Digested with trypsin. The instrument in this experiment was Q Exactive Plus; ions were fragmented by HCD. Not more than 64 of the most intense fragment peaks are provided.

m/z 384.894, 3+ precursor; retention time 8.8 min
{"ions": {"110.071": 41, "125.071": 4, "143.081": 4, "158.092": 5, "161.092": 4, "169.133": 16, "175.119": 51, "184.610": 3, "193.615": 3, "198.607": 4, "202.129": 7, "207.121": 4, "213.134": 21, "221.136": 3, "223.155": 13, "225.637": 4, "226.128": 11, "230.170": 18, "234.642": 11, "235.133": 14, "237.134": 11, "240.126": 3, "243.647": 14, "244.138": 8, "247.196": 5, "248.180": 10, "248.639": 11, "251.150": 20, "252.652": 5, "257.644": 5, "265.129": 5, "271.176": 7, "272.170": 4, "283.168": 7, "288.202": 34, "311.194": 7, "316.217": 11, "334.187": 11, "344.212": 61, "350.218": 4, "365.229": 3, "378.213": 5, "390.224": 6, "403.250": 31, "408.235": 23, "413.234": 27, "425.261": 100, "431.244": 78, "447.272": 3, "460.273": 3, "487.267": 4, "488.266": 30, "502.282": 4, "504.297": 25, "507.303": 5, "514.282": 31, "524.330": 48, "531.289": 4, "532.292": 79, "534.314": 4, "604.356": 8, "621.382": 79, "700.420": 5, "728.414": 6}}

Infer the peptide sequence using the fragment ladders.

From precursor m/z 384.894 and charge 3+, the neutral mass comes to 1151.660 Da.

y series read C-terminus first; origin at water plus a proton (19.018):
y1 175.119: +156.101 = R
y2 288.202: +113.083 = L/I
y3 425.261: +137.059 = H
y4 524.330: +99.069 = V
y5 621.382: +97.052 = P
Delta mass, final y ion to intact peptide (MH+): 531.29 = a stretch that the mass alone does not identify

Start at 1.007 (a proton) and follow the b series from the N-terminus:
b1 344.212: +343.205 = N with the terminal +229.16
b2 431.244: +87.032 = S
b3 532.292: +101.048 = T
b5 728.414: +196.122 = a gap consistent with P + V
From the last b ion to the whole peptide (MH+, less water): 406.24 = a stretch that the mass alone does not identify

The matched peptide reads (tmt)-NSTPVHLR and has a calculated mass of 1151.661 Da. The ladders do not distinguish L from I.

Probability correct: 99%
Peaks accounted for:
175.119,y1
288.202,y2
425.261,y3
213.134,y3²⁺
524.330,y4
621.382,y5
311.194,y5²⁺
344.212,b1
431.244,b2
532.292,b3
728.414,b5
158.092,y1-NH3
271.176,y2-NH3
408.235,y3-NH3
507.303,y4-NH3
604.356,y5-NH3
413.234,b2-H2O
514.282,b3-H2O
316.217,a1
403.250,a2
504.297,a3
700.420,a5
223.155,internal HL-CO
237.134,internal VH
251.150,internal HL
334.187,internal PVH
350.218,internal VHL
447.272,internal PVHL
110.071,Imm-H
230.170,cleaved tag